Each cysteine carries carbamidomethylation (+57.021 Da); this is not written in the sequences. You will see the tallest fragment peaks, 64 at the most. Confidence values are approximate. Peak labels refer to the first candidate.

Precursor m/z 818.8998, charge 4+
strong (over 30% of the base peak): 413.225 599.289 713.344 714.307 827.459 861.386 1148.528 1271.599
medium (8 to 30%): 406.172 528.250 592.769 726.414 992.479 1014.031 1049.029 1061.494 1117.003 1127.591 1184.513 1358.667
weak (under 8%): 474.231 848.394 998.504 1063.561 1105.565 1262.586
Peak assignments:
y7	861.39
y22++	1271.60
y3	413.23
y5	599.29
y6	714.31
y10	1148.53
internal GYNA	406.17
y12	1358.67
y4	528.25
y19++	1117.00
y9	1061.49
y22-H2O++	1262.59
Putative IDs:
#1 VLGYNALPLVSCDFNHNPLSSIFDAN(+0.98)HTR, probability 0.90
Mods: deamidation on N26
Elemental formula: C145H218N40O45S
Theoretical neutral mass: 3271.5720 Da
Mass error: -0.6 ppm
Bonds covered: 10 of 28
Protein: Glyceraldehyde-3-phosphate dehydrogenase (gapA, Q88P44)
Species: Pseudomonas putida
Precursor neutral mass: 3271.570 Da
Order not shown by the fragments: V1-L7, P8-V10, S11-N17, P18-L19, S21-I22, H27-R29

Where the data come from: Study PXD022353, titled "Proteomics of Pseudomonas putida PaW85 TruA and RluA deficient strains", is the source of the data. The sample was sourced from Pseudomonas putida KT2440. Sample details: strain: PaW85 (KT2440 isogenic); material: whole cells; genotype: rluA deletion; medium: M9 glucose + casamino acids; time: mid-log phase. Cleaved with trypsin. Spectra were acquired on LTQ Orbitrap XL.